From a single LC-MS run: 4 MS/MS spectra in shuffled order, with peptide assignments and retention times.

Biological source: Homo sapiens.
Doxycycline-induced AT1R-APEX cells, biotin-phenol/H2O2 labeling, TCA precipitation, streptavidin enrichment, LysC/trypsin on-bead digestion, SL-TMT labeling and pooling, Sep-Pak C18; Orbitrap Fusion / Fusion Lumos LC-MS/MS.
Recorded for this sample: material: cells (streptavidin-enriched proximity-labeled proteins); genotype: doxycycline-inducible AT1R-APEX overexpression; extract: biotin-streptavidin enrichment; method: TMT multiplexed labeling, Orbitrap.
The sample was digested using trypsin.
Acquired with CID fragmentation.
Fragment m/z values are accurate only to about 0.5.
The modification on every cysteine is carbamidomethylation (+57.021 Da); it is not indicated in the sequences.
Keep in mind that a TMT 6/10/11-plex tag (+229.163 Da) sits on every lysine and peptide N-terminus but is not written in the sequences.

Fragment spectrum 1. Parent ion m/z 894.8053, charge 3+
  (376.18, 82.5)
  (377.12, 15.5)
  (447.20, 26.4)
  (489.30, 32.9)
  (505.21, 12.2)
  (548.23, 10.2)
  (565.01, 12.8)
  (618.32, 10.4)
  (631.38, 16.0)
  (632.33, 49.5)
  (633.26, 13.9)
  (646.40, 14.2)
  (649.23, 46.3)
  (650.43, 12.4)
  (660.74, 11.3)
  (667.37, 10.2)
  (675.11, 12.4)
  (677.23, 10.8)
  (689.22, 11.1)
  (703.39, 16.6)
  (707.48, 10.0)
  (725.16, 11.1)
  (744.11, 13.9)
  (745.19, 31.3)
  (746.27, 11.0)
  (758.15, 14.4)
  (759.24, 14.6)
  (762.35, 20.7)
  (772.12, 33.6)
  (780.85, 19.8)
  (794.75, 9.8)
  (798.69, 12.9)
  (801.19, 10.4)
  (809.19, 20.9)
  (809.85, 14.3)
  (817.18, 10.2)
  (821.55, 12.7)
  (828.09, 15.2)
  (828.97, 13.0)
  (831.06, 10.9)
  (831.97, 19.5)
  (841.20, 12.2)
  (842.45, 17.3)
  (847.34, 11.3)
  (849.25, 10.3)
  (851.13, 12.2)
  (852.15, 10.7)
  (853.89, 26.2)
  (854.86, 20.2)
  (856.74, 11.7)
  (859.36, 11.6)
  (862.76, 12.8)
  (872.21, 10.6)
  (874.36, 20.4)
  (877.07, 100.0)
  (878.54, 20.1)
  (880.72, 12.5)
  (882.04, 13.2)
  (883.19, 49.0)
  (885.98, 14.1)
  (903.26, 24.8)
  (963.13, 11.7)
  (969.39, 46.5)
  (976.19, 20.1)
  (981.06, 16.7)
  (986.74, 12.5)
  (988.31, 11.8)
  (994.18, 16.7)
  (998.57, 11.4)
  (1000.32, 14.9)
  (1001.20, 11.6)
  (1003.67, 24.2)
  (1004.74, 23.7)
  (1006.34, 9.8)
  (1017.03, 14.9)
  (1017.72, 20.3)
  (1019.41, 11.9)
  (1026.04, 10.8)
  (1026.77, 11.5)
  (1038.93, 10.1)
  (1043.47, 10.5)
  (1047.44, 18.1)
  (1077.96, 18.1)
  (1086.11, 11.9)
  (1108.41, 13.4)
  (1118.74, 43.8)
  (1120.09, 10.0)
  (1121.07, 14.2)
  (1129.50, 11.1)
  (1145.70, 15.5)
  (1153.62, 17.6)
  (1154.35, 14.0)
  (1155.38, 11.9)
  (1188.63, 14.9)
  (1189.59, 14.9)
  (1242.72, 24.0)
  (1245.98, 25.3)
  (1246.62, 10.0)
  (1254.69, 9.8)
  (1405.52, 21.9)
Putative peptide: ENVEDAIELYTEAVDLCLK
Posterior probability: 99%
Other candidates: none
Fragment matches: 877.07 -> y5, 376.18 -> y1, 632.33 -> y3-NH3, 649.23 -> y3, 489.30 -> y2, 853.89 -> b13^2, 1405.52 -> b10, 762.35 -> y4, 1017.72 -> b16^2, 1047.44 -> y7, 703.39 -> b10^2, 377.12 -> y1 13C, 1000.32 -> b7, 633.26 -> y3-NH3 13C, 1001.20 -> b7 13C, 859.36 -> y5-H2O or a6, 1129.50 -> b8
RT: 72.0 min

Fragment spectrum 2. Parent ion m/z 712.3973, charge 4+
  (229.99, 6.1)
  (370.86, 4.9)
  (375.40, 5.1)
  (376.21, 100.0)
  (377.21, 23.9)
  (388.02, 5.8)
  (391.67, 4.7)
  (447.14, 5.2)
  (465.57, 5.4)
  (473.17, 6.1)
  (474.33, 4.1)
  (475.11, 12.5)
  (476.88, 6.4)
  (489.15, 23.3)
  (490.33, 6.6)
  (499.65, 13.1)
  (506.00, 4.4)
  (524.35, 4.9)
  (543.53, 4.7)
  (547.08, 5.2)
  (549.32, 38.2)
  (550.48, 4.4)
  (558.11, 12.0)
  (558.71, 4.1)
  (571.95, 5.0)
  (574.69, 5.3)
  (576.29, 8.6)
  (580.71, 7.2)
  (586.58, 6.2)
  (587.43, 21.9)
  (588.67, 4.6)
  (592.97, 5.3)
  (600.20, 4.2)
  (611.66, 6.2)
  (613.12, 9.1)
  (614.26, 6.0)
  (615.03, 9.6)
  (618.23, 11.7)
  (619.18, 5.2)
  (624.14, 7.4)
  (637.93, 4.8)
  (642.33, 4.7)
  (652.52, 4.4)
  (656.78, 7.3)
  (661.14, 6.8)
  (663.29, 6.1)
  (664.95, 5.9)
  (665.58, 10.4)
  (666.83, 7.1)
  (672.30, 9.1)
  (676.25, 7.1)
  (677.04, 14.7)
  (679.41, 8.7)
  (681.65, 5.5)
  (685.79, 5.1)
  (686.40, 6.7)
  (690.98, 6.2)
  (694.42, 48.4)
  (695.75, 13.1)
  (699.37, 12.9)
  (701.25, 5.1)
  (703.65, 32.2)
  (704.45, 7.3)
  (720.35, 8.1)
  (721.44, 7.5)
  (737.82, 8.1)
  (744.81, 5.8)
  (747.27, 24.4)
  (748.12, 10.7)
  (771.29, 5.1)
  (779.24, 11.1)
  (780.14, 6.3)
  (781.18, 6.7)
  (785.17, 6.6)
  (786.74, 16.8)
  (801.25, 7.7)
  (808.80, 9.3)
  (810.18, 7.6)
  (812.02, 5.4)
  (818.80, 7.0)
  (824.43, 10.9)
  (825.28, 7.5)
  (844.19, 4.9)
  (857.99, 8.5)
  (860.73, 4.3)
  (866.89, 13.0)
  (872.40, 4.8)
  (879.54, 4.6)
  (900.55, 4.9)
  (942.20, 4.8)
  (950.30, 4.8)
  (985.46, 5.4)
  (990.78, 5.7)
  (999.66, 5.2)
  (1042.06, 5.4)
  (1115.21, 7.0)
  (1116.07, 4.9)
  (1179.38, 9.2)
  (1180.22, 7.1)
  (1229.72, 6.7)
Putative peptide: TEDLIQSVLTEVEAQTIEELK
Posterior probability: 99%
Other candidates: none
Fragment matches: 376.21 -> y1, 694.42 -> y10^2, 747.27 -> y4, 377.21 -> y1 13C, 489.15 -> y2, 866.89 -> y13^2, 618.23 -> y3, 779.24 -> b12^2, 748.12 -> y4 13C, 665.58 -> b10^2, 1179.38 -> b19^2, 490.33 -> y2 13C, 619.18 -> y3 13C
RT: 98.7 min

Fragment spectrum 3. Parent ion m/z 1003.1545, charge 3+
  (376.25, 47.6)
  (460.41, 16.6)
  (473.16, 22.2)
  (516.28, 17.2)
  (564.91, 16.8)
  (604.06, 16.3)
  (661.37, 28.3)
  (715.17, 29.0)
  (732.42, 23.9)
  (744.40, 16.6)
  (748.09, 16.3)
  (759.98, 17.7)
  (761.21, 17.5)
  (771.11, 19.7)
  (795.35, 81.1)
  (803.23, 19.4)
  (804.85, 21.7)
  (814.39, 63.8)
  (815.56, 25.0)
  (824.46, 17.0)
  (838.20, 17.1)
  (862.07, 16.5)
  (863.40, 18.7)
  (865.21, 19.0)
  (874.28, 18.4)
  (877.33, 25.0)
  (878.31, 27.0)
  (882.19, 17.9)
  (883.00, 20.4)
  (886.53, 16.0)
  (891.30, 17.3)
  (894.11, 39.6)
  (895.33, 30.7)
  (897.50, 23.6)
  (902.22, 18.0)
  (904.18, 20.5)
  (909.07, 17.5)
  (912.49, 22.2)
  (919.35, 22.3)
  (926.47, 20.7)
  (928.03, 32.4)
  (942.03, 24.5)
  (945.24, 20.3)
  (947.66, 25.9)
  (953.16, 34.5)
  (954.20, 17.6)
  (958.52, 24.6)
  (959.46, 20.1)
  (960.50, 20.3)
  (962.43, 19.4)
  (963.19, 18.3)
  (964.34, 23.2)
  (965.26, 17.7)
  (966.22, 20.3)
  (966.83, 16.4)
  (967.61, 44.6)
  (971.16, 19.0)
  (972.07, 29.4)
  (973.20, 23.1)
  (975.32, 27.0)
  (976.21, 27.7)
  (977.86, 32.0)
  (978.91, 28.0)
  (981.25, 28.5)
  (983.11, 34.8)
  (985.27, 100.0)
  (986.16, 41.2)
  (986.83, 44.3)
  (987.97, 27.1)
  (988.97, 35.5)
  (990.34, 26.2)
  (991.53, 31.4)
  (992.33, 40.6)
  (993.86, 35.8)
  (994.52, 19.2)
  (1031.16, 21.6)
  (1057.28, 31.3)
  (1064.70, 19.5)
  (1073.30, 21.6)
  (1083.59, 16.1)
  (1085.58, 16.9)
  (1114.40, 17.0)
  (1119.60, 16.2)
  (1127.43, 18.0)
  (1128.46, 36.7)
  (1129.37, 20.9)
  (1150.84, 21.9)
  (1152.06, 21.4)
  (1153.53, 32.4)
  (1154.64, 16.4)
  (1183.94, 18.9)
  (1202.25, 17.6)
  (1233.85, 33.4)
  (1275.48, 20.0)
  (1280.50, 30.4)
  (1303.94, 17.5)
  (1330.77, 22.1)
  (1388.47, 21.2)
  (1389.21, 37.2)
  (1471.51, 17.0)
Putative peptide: NTVGNVPLEWYDDFPHVGYDLDGR
Posterior probability: 99%
Other candidates: none
Fragment matches: 795.35 -> y7, 814.39 -> b6, 992.33 -> y16^2, 894.11 -> y8, 1128.46 -> y10, 988.97 -> b15^2, 928.03 -> y15^2, 1153.53 -> b9, 1057.28 -> b16^2, 715.17 -> b5, 815.56 -> b6 13C, 877.33 -> y8-NH3, 1129.37 -> y10 13C, 1275.48 -> y11, 516.28 -> a3 or y9^2, 564.91 -> y10^2, 1154.64 -> b9 13C
RT: 48.7 min

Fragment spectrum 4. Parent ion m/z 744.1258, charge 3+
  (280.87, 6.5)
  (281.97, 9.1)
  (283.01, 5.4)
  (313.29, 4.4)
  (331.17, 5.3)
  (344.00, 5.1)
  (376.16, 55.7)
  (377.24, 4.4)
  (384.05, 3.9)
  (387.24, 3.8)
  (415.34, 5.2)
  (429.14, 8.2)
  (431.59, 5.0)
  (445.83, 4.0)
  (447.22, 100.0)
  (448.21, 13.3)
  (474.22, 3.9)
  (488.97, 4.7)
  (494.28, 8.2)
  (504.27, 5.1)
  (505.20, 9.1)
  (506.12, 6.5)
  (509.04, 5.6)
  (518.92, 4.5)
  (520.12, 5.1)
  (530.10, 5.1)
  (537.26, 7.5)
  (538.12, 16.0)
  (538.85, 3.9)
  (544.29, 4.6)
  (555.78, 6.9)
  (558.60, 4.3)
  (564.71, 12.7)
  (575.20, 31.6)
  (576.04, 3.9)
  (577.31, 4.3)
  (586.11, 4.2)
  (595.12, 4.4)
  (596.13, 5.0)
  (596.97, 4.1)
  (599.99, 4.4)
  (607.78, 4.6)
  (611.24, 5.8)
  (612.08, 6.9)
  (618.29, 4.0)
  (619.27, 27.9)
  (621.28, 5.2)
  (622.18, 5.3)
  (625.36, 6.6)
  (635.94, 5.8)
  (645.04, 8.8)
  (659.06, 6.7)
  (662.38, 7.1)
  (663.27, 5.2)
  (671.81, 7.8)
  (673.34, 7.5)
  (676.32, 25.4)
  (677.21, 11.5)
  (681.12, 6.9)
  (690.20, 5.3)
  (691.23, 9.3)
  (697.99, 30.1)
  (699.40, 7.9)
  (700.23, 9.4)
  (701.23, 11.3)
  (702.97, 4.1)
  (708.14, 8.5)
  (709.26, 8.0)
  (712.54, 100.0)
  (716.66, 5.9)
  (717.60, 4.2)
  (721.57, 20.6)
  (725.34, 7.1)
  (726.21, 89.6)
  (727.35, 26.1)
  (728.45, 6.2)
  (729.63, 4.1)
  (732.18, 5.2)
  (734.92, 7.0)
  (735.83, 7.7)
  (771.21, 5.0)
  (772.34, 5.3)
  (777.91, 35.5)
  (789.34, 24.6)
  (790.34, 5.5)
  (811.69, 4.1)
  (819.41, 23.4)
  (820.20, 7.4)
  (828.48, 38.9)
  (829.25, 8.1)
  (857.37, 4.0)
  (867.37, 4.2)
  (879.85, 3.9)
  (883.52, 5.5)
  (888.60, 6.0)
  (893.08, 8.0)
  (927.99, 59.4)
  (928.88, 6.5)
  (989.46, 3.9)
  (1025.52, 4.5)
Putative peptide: LAVNVMGTLLTVLTQAK
Posterior probability: 99%
Other candidates: none
Fragment matches: 712.54 -> b12-H2O^2, 447.22 -> y2, 726.21 -> b5, 927.99 -> b16^2, 376.16 -> y1, 828.48 -> b14^2, 777.91 -> b13^2, 575.20 -> y3, 727.35 -> b5 13C, 676.32 -> y4, 789.34 -> y5, 819.41 -> b14-H2O^2, 721.57 -> b12^2, 448.21 -> y2 13C, 564.71 -> b9^2, 677.21 -> y4 13C, 429.14 -> y2-H2O or b6^2, 790.34 -> y5 13C, 377.24 -> y1 13C, 857.37 -> b6, 576.04 -> y3 13C, 989.46 -> y7
RT: 103.9 min